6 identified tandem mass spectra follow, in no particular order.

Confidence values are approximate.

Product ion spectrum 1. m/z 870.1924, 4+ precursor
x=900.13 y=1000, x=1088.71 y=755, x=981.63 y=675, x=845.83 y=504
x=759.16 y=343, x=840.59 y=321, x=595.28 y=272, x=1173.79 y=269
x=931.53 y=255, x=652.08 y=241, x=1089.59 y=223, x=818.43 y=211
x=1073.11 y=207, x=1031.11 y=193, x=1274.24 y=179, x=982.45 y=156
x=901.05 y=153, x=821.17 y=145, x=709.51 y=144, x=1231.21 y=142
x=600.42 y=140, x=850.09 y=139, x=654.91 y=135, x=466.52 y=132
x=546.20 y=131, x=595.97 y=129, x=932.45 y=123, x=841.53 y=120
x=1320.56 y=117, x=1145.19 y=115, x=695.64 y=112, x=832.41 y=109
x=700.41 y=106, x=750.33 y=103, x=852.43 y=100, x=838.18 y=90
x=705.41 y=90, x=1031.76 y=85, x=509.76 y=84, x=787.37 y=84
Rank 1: (+304.21)-ITADLLSNGIDVYPQK(+304.21)EFDEDSEDR 0.99
Calculated mass: 3476.7444 Da | Explained intensity: 59% | Bonds covered: 11 of 24
Labelled peaks: 600.42 [y12^3]; 654.91 [y13^3]; 705.41 [b4]; 750.33 [y6]; 759.16 [b12^2]; 787.37 [y10^2]; 818.43 [b5]; 840.59 [b13^2]; 850.09 [y19^3]; 900.13 [y12^2]; 931.53 [b6]; 932.45 [b6 isotope]; 981.63 [y13^2]; 1031.11 [y14^2]; 1088.71 [y15^2]; 1145.19 [y16^2]; 1173.79 [y17^2]; 1274.24 [y19^2]

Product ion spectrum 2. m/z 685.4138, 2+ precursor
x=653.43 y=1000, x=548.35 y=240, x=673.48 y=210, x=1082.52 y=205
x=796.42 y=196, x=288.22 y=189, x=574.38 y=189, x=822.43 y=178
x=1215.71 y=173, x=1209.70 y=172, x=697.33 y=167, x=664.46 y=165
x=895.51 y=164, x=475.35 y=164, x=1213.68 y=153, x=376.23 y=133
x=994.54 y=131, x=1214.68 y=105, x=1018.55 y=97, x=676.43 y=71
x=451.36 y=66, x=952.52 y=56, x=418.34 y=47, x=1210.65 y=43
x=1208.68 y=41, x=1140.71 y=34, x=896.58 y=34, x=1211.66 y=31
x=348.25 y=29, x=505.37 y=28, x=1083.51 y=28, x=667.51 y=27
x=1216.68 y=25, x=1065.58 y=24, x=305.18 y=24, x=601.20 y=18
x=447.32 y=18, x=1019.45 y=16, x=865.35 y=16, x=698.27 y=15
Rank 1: (+304.21)-AVVVC(+45.99)PK(+304.21) 0.99
Calculated mass: 1368.8118 Da | Explained intensity: 42% | Bonds covered: 6 of 6
Labelled peaks: 348.25 [a1]; 376.23 [b1]; 447.32 [a2]; 451.36 [y1]; 475.35 [b2]; 548.35 [y2]; 574.38 [b3]; 673.48 [b4]; 676.43 [parent-H2O^2]; 697.33 [y3]; 698.27 [y3 isotope]; 796.42 [y4]; 822.43 [b5]; 895.51 [y5]; 896.58 [y5 isotope]; 994.54 [y6]

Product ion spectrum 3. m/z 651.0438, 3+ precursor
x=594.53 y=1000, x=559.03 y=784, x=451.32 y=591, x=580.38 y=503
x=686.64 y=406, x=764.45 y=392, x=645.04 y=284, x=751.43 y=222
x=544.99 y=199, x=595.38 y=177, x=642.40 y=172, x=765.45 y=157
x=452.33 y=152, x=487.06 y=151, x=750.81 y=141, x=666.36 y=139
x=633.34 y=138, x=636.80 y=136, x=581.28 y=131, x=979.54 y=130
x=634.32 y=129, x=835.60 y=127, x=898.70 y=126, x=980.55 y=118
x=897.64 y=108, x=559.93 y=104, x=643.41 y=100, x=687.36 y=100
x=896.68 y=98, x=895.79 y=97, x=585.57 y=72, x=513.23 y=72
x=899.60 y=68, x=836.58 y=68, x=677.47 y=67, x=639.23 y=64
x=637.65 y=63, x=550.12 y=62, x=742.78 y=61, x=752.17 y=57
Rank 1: (+304.21)-FTLPTDHALAEK(+304.21) 0.99
Calculated mass: 1950.1072 Da | Explained intensity: 67% | Bonds covered: 6 of 11
Labelled peaks: 451.32 [y1]; 487.06 [y6^2]; 559.03 [b7^2]; 580.38 [y2]; 581.28 [y2 isotope]; 594.53 [b8^2]; 633.34 [y3-H2O]; 645.04 [parent-H2O^3]; 666.36 [b3]; 677.47 [b10-H2O^2]; 686.64 [b10^2]; 750.81 [b11^2 or y11^2]; 764.45 [y4]; 765.45 [y4 isotope]; 835.60 [y5]; 836.58 [y5 isotope]; 979.54 [b6]

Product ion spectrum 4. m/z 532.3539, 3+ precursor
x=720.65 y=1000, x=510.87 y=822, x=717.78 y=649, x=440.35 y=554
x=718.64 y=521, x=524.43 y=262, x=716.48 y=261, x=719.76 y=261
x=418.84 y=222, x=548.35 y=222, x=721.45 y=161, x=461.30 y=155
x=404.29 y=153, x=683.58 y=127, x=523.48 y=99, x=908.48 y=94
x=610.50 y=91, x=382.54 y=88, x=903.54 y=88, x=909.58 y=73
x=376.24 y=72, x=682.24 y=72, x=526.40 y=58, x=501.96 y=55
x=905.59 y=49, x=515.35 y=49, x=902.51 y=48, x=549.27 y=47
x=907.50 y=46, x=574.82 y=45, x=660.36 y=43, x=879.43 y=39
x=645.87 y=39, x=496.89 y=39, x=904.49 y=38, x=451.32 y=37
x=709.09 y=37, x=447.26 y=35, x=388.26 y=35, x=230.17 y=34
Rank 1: (+304.21)-AAK(+304.21)APPK(+304.21) 0.99
Calculated mass: 1594.0388 Da | Explained intensity: 26% | Bonds covered: 5 of 6
Labelled peaks: 376.24 [b1]; 440.35 [b3^2]; 447.26 [b2]; 451.32 [y1]; 515.35 [b5-H2O^2]; 524.43 [b5^2]; 526.40 [parent-H2O^3]; 548.35 [y2]; 549.27 [y2 isotope]; 574.82 [y5^2]; 610.50 [y6^2]; 716.48 [y4]; 879.43 [b3]

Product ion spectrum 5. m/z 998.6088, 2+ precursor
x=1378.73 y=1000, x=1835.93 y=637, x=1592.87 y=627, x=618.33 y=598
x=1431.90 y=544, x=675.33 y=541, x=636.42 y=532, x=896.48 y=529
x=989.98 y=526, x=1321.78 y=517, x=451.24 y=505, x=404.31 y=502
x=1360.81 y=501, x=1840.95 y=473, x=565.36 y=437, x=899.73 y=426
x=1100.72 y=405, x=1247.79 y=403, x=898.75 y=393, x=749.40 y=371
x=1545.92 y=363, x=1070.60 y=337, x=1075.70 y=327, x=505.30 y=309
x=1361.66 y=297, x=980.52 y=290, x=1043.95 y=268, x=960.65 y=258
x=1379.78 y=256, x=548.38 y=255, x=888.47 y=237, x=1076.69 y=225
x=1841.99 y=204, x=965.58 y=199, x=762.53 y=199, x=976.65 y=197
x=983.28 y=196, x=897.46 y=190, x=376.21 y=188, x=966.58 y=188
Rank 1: (+304.21)-VTLGPTQVFLANK(+304.21) 0.99
Calculated mass: 1995.2014 Da | Explained intensity: 67% | Bonds covered: 9 of 12
Labelled peaks: 376.21 [a1]; 404.31 [b1]; 451.24 [y1]; 505.30 [b2]; 548.38 [y2-NH3]; 565.36 [y2]; 618.33 [b3]; 636.42 [y3]; 675.33 [b4]; 749.40 [y4]; 896.48 [y5]; 897.46 [y5 isotope]; 989.98 [parent-H2O^2]; 1100.72 [b8]; 1247.79 [b9]; 1321.78 [y9]; 1360.81 [b10]; 1361.66 [b10 isotope]; 1378.73 [y10]; 1379.78 [y10 isotope]; 1431.90 [b11]; 1545.92 [b12]; 1592.87 [y12]

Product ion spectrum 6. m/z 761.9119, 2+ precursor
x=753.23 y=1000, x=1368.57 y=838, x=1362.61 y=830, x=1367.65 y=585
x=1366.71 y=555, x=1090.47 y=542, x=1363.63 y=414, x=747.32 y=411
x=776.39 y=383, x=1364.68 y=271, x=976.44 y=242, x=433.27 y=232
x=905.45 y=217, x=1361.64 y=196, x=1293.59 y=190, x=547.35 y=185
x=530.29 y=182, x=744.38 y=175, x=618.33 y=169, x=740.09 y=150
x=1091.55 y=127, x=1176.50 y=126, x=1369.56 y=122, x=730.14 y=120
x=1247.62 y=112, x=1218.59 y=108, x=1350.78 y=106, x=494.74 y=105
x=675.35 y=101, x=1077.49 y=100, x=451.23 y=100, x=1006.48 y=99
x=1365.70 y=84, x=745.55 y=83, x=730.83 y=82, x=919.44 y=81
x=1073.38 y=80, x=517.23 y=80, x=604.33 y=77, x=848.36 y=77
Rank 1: (+304.21)-QNAETASAVATR 0.99
Calculated mass: 1521.8072 Da | Explained intensity: 47% | Bonds covered: 10 of 11
Labelled peaks: 433.27 [b1]; 517.23 [y5]; 530.29 [b2-NH3]; 547.35 [b2]; 604.33 [y6]; 618.33 [b3]; 675.35 [y7]; 747.32 [b4]; 753.23 [parent-H2O^2]; 776.39 [y8]; 848.36 [b5]; 905.45 [y9]; 919.44 [b6]; 976.44 [y10]; 1006.48 [b7]; 1077.49 [b8]; 1090.47 [y11]; 1091.55 [y11 isotope]; 1176.50 [b9]; 1247.62 [b10]

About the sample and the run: Derived from Homo sapiens. Sample details: strain: neuroblastoma cell line expressing inducible ALK-BirA*; material: cells; extract: streptavidin pull-down of biotinylated proteins. Proteolytic enzyme: trypsin. Mass spectrometer Orbitrap Fusion Lumos, fragmentation CID. Fragments were measured at unit resolution, so match them within 0.5 m/z.